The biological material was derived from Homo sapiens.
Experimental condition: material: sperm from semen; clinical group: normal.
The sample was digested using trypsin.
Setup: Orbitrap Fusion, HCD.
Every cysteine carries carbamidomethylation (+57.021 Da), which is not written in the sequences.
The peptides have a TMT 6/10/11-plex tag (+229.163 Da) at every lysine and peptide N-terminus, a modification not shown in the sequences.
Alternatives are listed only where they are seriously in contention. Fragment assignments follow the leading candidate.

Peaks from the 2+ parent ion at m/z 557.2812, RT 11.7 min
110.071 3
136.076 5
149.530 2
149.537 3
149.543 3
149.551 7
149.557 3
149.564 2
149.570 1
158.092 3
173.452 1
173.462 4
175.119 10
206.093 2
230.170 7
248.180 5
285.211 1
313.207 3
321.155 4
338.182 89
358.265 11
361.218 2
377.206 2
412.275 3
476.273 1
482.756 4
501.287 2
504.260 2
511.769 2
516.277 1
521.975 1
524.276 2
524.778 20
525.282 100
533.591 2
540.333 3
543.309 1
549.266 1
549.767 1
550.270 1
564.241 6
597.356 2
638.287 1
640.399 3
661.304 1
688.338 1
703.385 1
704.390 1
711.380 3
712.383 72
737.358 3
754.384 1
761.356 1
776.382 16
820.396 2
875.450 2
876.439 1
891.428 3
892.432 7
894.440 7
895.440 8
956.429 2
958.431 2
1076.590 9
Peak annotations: y(1)+ +R (175.119), y(2)+ +Y (338.182), y(5)+ +QGD (638.287), y(6)+ +V (737.358), b(1)+ +M[Oxidation] (377.206), b(2)+ +V (476.273), b(5)+ +QGD (776.382), y(1)-NH3+ (158.092), y(2)-NH3+ (321.155), b(2)-CH4SO+ (412.275), b(3)-CH4SO+ (540.333), b(4)-CH4SO+ (597.356), b(5)-CH4SO+ (712.383), b(6)-CH4SO+ (875.450), parent-CH4SO++ (525.282), imm. Y (136.076), cleaved tag (230.170)
Assignment: M[Oxidation]VQGDYR (very strong, 98%)
PTMs: oxidation on M1; Molecular formula: C44[13C]4H77N12[15N]O15S; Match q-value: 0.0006; Observed mass: 1112.548 Da; Residues the ladder does not order: Q3-D5